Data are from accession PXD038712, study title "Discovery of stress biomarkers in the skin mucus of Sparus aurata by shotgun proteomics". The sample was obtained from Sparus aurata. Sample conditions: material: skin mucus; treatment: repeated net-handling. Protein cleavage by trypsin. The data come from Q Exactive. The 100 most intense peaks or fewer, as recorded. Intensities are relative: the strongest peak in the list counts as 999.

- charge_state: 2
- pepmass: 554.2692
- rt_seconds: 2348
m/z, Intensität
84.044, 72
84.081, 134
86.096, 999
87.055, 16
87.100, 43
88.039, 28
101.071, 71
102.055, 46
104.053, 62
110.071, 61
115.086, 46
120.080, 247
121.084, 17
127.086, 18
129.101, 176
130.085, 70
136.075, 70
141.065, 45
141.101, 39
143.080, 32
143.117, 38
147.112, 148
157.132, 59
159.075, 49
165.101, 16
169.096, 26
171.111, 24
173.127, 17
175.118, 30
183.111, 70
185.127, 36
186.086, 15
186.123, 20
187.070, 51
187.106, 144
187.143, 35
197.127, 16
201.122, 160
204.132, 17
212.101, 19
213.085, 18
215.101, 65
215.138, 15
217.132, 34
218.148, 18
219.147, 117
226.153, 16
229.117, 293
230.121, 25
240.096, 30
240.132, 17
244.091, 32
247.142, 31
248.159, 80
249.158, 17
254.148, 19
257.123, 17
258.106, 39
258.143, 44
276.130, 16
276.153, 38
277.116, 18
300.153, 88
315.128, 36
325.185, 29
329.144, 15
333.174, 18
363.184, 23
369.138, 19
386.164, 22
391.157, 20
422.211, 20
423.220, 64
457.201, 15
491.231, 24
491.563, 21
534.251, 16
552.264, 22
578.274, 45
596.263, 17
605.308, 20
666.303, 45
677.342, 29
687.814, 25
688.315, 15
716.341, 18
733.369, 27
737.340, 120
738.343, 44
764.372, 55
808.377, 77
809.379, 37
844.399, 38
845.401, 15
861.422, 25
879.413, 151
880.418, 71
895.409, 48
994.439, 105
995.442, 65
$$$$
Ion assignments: 147.11 -> y1 | 276.15 -> y2 | 423.22 -> y3 | 552.26 -> y4 | 666.30 -> y5 | 737.34 -> y6 | 808.38 -> y7 | 879.41 -> y8 | 994.44 -> y9 | 229.12 -> b2 | 300.15 -> b3 | 129.10 -> y1-H2O | 130.09 -> y1-NH3 | 258.14 -> y2-H2O | 534.25 -> y4-H2O | 201.12 -> a2 | 115.09 -> internal AA-CO | 143.08 -> internal AA | 159.08 -> internal DA-CO | 186.09 -> internal AN | 187.07 -> internal DA | 244.09 -> internal NE | 257.12 -> internal AAN | 258.11 -> internal DAA | 277.12 -> internal EF | 315.13 -> internal ANE | 329.14 -> internal DAAA | 386.16 -> internal AANE | 391.16 -> internal NEF | 84.04 -> immonium E-H2O | 84.08 -> immonium K-NH3 | 86.10 -> immonium L/I | 87.06 -> immonium N | 88.04 -> immonium D | 102.06 -> immonium E | 120.08 -> immonium F | 87.10 -> immonium L/I M+1 | 121.08 -> immonium F M+1 | 230.12 -> b2 M+1 | 738.34 -> y6 M+1 | 809.38 -> y7 M+1 | 880.42 -> y8 M+1 | 995.44 -> y9 M+1
Interpretation: IDAAANEFEK, near certain, 99%
Formula: C48H74N12O18; Explained intensity: 66%; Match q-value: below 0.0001; Protein match: Protein transport protein Sec31A (SEC31A, A0A671WPR0); Measured neutral mass: 1106.524 Da; Stretches of unproven order: none
Further peaks fit a co-eluting peptide: DVMSVSSAADK, charge 2, m/z 555.26; its peaks: 215.10 -> b2 | 333.17 -> y3 | 578.27 -> y6 | 677.34 -> y7 | 764.37 -> y8 | 895.41 -> y9